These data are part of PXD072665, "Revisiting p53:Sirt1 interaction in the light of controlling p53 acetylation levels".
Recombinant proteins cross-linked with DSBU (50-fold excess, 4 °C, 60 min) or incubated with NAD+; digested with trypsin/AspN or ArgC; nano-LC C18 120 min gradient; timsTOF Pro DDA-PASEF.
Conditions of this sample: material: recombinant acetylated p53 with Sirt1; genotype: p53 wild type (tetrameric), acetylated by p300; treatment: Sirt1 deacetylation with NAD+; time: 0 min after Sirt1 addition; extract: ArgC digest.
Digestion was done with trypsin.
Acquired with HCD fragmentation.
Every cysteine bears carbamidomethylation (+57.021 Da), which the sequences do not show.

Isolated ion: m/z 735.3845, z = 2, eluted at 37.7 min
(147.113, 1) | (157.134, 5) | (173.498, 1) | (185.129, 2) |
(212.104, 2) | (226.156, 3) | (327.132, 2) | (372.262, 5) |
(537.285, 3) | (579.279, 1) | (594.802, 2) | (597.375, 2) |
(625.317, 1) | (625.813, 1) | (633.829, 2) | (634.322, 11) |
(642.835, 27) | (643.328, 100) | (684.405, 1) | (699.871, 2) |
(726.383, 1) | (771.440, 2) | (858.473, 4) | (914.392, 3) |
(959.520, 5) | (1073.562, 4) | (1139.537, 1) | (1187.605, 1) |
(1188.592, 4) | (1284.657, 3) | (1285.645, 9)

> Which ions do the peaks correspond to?
147.113 y(1)
372.262 y(3)
597.375 y(5)
684.405 y(6)
771.440 y(7)
858.473 y(8)
959.520 y(9)
1073.562 y(10)
537.285 y(10)^2
1188.592 y(11)
594.802 y(11)^2
1285.645 y(12)
643.328 y(12)^2
699.871 y(13)^2
185.129 b(2)
634.322 y(12)-18^2
157.134 a(2)
726.383 p-18^2
226.156 int(PK)
327.132 int(PN(deam)N)

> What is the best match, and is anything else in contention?
ALPN(deam)NTSSSPQPKK
Posterior probability: 0.98